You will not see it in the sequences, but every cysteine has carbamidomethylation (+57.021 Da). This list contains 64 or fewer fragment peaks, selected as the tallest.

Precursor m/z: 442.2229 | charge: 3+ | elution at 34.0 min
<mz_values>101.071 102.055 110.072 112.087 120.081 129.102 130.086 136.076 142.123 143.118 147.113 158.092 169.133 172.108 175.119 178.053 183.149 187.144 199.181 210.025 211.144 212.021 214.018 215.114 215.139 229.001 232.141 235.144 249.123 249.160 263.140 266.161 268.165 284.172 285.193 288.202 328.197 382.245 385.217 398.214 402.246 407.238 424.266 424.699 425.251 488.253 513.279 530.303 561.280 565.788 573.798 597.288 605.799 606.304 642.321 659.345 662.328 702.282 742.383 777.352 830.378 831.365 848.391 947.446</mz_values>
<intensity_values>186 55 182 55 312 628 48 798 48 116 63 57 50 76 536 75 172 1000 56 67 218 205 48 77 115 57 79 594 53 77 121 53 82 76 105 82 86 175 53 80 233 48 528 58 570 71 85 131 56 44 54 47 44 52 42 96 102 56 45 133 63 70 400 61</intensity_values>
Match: TLYVADTYNHK, 0.99
Mods: none | Formula: C60H89N15O19 | Calculated mass: 1323.6459 Da | Precursor mass error: +0.7 ppm | Bond coverage: 8 of 10 | Order not fixed by the main ion series: T1-L2, Y3-V4
Peak identities: 147.113 is y1; 284.172 is y2; 398.214 is y3; 561.280 is y4; 662.328 is y5; 777.352 is y6; 848.391 is y7; 424.699 is y7²⁺; 215.139 is b2; 129.102 is y1-H2O; 130.086 is y1-NH3; 266.161 is y2-H2O; 830.378 is y7-H2O; 831.365 is y7-NH3; 187.144 is a2; 110.072 is imm H; 136.076 is imm Y

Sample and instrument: Digest: trypsin. MS instrument: Q Exactive | fragmentation: HCD.